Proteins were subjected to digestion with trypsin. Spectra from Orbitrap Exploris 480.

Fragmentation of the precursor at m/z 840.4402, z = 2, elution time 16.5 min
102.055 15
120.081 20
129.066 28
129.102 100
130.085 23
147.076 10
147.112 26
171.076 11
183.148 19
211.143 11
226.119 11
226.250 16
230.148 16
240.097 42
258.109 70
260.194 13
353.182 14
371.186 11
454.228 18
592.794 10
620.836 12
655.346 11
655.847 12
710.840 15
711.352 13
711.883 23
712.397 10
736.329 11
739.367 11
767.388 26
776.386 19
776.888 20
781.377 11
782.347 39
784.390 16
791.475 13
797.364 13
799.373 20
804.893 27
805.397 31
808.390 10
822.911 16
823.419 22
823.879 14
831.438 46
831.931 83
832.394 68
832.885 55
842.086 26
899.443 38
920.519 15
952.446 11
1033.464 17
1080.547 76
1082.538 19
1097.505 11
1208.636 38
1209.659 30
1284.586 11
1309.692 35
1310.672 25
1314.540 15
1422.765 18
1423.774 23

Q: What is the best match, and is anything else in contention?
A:
  EQLTKC[Carbamidomethyl]EVFRELK (near certain, 99%)

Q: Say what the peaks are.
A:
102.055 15 a1
120.081 20 imm. F
129.066 28 ?
129.102 100 y1-H2O
130.085 23 y1-NH3
147.076 10 ?
147.112 26 y1
171.076 11 ?
183.148 19 ?
211.143 11 ?
226.119 11 ?
226.250 16 ?
230.148 16 int(TK)
240.097 42 b2-H2O
258.109 70 b2
260.194 13 y2
353.182 14 b3-H2O
371.186 11 b3
454.228 18 b4-H2O
592.794 10 ?
620.836 12 ?
655.346 11 y10^2+
655.847 12 y10^2+ isotope
710.840 15 b11^2+
711.352 13 ?
711.883 23 y11^2+
712.397 10 ?
736.329 11 ?
739.367 11 ?
767.388 26 b12^2+
776.386 19 ?
776.888 20 ?
781.377 11 ?
782.347 39 ?
784.390 16 ?
791.475 13 y6
797.364 13 ?
799.373 20 ?
804.893 27 ?
805.397 31 ?
808.390 10 ?
822.911 16 ?
823.419 22 ?
823.879 14 ?
831.438 46 precursor-H2O^2+
831.931 83 precursor-NH3^2+
832.394 68 ?
832.885 55 ?
842.086 26 ?
899.443 38 ?
920.519 15 y7
952.446 11 ?
1033.464 17 ?
1080.547 76 y8
1082.538 19 ?
1097.505 11 ?
1208.636 38 y9
1209.659 30 ?
1284.586 11 ?
1309.692 35 y10
1310.672 25 ?
1314.540 15 ?
1422.765 18 y11
1423.774 23 y11 isotope